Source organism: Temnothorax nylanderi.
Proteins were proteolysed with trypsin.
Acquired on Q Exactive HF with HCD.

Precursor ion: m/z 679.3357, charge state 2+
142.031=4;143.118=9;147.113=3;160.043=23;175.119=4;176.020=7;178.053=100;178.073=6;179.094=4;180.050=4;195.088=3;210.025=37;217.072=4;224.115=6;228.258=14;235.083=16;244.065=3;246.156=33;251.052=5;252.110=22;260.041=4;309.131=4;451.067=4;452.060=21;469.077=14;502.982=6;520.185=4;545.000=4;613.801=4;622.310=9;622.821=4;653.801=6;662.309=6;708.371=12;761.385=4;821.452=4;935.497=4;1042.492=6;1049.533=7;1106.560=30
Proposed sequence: NHGNNIAYLDAR
Confidence: 99%
Molecular formula: C57H88N20O19; Error: +2.5 ppm; Matched intensity: 33%; From protein: Luciferin 4-monooxygenase (DBV15_01009, A0A4S2JAD0); Residues the ladder does not order: A7-D10
What each peak is:
175.119,y1
246.156,y2
708.371,y6
821.452,y7
935.497,y8
1049.533,y9
1106.560,y10
622.310,y11^2
252.110,b2
309.131,b3
613.801,y11-NH3^2
235.083,b2-NH3
224.115,a2